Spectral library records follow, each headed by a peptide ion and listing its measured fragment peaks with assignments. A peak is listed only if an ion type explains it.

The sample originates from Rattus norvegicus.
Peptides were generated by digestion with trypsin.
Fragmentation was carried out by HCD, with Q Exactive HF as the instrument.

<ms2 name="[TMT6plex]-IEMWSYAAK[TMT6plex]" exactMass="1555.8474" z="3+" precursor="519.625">
<mz_values>104.0533 115.0871 136.0759 143.0819 159.0920 207.1133 230.1706 235.1082 315.2598 343.2556 376.2761 447.3140 472.2984 575.3434 603.3380 681.4127 768.4437 789.4178 858.4390 876.4495</mz_values>
<intensity_values>0.08 0.05 1.00 0.06 0.22 0.06 0.30 0.05 0.04 0.12 0.61 0.69 0.25 0.05 0.29 0.10 0.07 0.14 0.31 0.23</intensity_values>
<ann>"immonium M" "int AA-CO" "immonium Y" "int AA" "immonium W" "int YA-CO" "intact tag" "int YA" "a1" "b1" "y1" "y2" "b2" "a3" "b3" "y4" "y5" "b4" "b5-H2O" "b5"</ann>
</ms2>
Confidence in the match: confident

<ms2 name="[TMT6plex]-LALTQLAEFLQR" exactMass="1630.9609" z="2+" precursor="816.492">
<mz_values>101.0713 102.0555 120.0812 175.1191 230.1705 286.1504 315.2595 343.2562 414.2924 527.3770 563.3308 628.4210 756.4734 763.4086 807.9781 869.5614 876.4919 940.5997 1004.5413 1069.6417 1105.6021 1216.7050 1218.6750 1219.6826 1289.7217 1457.8639</mz_values>
<intensity_values>0.16 0.10 0.52 0.58 1.00 0.17 0.26 0.55 0.49 0.33 0.25 0.15 0.23 0.12 0.18 0.15 0.16 0.19 0.13 0.25 0.23 0.10 0.18 0.20 0.48 0.09</intensity_values>
<ann>"immonium Q" "immonium E" "immonium F" "y1" "intact tag" "y2-NH3" "a1" "b1" "b2" "b3" "y4" "b4" "b5" "y6" "prec-NH3^2" "b6" "y7" "b7" "y8" "b8" "y9" "b9" "y10" "y10 iso1" "y11" "b11"</ann>
</ms2>
Confidence in the match: confident